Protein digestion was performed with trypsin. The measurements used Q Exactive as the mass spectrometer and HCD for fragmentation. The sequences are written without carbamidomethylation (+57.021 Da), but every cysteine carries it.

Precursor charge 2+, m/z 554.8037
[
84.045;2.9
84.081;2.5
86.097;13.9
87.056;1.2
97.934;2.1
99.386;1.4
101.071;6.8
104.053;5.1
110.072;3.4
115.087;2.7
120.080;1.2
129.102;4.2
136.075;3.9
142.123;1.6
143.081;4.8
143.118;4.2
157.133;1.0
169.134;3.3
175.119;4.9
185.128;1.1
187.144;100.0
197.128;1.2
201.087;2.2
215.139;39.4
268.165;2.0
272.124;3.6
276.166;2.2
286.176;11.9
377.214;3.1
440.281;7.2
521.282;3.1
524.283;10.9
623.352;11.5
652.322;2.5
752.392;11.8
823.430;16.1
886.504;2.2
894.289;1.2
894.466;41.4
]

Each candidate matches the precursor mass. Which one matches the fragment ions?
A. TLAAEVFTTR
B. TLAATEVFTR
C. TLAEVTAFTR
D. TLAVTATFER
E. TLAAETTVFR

The answer is A. Compare the matched b and y ions: 10 for A, 7 for B, 6 for C, 5 for D and 7 for E.

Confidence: confident
Peak identities:
- 84.045: imm. E-H2O
- 86.097: imm. L/I
- 115.087: int(AA-CO)
- 120.080: imm. F
- 143.081: int(AA)
- 157.133: int(LA-CO)
- 175.119: y(1)
- 185.128: int(LA)
- 187.144: a(2)
- 197.128: b(2)-H2O
- 201.087: int(AE)
- 215.139: b(2)
- 268.165: b(3)-H2O
- 272.124: int(AAE)
- 276.166: y(2)
- 286.176: b(3)
- 377.214: y(3)
- 524.283: y(4)
- 623.352: y(5)
- 752.392: y(6)
- 823.430: y(7)
- 894.466: y(8)